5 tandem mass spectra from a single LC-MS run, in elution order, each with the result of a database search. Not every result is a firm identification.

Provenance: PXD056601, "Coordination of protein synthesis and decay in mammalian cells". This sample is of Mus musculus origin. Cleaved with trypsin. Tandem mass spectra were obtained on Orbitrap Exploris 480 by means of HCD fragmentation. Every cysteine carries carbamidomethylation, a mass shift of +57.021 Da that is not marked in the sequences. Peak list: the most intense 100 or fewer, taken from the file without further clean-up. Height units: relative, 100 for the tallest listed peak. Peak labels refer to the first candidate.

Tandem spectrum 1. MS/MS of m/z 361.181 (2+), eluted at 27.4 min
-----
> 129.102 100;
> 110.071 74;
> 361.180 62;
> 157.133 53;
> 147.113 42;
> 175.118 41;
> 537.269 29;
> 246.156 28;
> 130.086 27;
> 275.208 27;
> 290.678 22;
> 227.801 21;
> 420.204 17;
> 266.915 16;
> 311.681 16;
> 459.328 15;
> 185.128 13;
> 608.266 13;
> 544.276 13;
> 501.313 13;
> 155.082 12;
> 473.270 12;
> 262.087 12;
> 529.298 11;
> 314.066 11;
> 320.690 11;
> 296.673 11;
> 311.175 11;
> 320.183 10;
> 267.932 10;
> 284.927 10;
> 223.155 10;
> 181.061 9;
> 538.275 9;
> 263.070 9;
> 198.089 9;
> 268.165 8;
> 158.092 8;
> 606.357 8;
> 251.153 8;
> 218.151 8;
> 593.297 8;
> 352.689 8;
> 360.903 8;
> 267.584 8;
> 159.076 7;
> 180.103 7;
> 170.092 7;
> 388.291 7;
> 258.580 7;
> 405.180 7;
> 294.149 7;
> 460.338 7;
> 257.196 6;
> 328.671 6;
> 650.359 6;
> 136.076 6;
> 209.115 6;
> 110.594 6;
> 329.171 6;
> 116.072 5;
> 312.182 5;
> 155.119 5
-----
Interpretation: no reliable match
Precursor neutral mass: 720.347 Da

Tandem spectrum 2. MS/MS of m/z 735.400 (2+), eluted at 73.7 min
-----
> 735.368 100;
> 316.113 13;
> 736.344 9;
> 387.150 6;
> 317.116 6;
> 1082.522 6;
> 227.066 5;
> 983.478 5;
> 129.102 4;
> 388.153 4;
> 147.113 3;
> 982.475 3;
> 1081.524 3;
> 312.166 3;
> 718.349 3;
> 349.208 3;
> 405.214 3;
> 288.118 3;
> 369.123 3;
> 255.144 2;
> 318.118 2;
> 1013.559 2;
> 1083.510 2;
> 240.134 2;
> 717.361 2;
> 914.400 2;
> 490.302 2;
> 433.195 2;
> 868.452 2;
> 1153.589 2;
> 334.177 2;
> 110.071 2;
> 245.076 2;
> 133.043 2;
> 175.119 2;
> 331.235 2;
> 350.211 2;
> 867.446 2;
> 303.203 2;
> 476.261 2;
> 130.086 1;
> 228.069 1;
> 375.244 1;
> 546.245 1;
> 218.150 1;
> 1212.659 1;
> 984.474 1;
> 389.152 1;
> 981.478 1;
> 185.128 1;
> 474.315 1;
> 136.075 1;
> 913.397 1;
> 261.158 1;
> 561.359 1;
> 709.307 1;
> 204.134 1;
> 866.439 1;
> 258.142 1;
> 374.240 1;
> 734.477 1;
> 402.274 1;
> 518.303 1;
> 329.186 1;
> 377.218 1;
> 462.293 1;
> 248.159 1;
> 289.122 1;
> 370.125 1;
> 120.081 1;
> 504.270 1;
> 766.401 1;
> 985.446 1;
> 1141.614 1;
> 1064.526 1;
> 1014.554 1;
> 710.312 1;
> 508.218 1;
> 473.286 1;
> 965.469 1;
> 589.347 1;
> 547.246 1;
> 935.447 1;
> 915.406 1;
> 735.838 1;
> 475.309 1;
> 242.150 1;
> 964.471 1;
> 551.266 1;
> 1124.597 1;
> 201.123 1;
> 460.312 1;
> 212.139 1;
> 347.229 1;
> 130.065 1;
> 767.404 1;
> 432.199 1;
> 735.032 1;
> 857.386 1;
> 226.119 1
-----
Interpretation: no confident match
Precursor neutral mass: 1468.785 Da

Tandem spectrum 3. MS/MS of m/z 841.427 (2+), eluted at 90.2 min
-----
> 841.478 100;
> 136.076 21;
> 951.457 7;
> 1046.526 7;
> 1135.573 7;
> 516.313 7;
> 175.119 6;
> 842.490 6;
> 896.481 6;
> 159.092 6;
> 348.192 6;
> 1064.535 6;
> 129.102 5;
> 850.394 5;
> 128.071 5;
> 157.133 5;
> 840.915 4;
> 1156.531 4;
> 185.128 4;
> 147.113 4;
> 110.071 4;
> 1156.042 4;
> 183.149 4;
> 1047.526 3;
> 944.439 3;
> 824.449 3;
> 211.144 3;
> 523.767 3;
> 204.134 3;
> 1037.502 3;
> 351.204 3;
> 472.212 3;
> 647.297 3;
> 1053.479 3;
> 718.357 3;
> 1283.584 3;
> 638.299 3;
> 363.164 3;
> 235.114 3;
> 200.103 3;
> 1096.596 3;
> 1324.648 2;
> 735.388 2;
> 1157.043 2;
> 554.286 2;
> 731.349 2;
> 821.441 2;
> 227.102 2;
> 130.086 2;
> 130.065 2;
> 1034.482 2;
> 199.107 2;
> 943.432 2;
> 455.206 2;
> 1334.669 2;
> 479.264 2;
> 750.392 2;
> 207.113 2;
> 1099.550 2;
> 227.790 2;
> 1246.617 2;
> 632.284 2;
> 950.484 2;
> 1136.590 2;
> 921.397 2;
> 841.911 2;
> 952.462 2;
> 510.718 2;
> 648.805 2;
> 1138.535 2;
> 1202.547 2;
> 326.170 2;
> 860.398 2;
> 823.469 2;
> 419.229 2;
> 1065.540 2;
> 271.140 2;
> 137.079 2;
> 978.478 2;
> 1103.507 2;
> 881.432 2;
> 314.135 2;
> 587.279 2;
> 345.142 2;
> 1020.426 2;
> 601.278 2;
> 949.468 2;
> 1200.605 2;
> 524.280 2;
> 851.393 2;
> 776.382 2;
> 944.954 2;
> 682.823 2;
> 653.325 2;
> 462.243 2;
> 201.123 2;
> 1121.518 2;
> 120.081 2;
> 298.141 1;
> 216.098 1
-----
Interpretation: none found
Precursor neutral mass: 1680.839 Da

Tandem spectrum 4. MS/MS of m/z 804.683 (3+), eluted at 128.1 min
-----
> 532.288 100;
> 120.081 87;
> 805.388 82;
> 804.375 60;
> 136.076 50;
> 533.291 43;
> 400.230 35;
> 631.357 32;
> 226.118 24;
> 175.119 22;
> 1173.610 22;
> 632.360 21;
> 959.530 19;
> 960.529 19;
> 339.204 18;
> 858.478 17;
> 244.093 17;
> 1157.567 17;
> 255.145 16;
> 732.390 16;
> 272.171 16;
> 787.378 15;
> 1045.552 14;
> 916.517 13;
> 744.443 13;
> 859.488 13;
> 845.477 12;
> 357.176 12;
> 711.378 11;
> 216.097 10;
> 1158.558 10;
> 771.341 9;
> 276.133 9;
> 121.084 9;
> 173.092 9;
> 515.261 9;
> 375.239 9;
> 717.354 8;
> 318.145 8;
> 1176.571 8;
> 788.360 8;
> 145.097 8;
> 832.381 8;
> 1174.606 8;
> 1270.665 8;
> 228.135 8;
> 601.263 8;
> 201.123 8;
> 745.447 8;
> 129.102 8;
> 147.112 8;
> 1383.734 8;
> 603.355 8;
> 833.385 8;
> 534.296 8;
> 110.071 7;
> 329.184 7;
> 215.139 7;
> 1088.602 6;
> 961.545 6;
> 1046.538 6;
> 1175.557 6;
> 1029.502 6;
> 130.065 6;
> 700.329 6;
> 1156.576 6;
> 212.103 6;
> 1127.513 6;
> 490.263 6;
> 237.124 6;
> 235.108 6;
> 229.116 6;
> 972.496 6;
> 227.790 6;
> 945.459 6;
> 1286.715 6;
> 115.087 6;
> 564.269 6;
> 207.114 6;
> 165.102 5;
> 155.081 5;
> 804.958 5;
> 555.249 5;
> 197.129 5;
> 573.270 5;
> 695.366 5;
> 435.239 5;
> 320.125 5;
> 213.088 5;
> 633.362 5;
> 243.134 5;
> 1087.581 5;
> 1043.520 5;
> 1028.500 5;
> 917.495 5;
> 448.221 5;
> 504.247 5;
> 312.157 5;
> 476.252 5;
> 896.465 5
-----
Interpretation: no peptide assigned
Precursor neutral mass: 2411.027 Da
Several fragments fit a peptide of similar m/z: FDGALNVDLTEFQTNLVPYPR (3+, m/z 803.74): 175.119 is y1 | 272.171 is y2 | 320.125 is b3 | 504.247 is b5 | 532.288 is y4 | 631.357 is y5 | 717.354 is b7 | 744.443 is y6 | 832.381 is b8 | 858.478 is y7 | 959.530 is y8 | 1175.557 is b11

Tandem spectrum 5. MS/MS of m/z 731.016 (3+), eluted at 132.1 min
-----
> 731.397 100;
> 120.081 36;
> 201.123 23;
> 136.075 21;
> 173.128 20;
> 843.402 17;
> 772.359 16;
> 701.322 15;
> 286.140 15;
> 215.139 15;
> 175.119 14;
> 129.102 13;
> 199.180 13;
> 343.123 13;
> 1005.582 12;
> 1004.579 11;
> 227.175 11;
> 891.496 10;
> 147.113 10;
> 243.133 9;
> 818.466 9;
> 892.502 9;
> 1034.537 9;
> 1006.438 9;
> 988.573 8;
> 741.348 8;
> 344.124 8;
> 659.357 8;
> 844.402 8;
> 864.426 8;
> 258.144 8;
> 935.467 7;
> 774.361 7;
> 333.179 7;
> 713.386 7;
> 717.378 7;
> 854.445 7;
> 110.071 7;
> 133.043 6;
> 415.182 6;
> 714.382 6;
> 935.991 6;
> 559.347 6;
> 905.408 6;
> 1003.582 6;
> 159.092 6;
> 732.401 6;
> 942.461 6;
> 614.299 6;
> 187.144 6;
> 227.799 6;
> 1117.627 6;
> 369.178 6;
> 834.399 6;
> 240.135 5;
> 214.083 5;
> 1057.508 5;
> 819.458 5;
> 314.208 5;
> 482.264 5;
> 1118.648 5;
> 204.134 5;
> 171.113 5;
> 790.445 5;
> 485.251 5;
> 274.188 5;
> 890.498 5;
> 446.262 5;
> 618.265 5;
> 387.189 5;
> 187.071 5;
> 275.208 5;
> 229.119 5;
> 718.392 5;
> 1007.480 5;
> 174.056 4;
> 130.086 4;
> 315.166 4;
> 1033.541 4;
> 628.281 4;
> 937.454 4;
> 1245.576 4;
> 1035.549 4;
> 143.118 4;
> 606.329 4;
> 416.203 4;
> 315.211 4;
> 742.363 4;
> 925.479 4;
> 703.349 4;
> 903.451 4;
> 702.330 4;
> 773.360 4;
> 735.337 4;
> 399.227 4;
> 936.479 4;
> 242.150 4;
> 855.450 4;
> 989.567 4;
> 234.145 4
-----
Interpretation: none found
Precursor neutral mass: 2190.026 Da
Several fragments fit a peptide of similar m/z: AGYTDQVVIGMDVAASEFYR (3+, m/z 731.34): 175.119 is y1 | 485.251 is y3 | 701.322 is y5 | 772.359 is y6 | 834.399 is b8 | 843.402 is y7